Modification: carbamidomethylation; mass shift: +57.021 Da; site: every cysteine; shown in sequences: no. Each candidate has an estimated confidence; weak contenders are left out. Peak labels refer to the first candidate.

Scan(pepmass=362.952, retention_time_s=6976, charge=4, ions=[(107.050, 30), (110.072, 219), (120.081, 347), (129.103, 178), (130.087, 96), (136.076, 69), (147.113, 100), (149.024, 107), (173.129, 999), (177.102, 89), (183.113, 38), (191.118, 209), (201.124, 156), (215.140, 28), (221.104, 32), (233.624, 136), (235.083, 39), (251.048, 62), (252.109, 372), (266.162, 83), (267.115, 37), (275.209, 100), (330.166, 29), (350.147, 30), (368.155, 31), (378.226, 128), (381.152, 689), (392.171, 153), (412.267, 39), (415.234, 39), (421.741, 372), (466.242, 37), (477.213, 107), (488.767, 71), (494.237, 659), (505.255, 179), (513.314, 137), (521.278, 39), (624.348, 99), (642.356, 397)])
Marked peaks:
- 173.129: internal LS-28
- 381.152: b3
- 494.237: b4
- 642.356: y5
- 421.741: y7^2
- 252.109: b2
- 110.072: imm H
- 129.103: y1-18
- 201.124: internal LS
- 513.314: y4
- 378.226: y6^2
- 477.213: b4-17
- 147.113: y1
- 275.209: y2
- 624.348: y5-18
- 130.087: y1-17
- 266.162: internal HK
- 412.267: y3
- 235.083: b2-17
- 183.113: internal LS-18
- 466.242: a4
- 368.155: internal ETH
- 350.147: internal ETH-18
- 330.166: internal SLE
Interpretation: NHEILSLETHKK [0.99]
Explained intensity: 76%
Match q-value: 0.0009
Observed mass: 1447.779 Da
Order not shown by the fragments: N1-H2

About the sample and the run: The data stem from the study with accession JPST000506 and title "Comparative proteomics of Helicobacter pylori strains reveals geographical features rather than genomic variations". Protease for the digest: trypsin.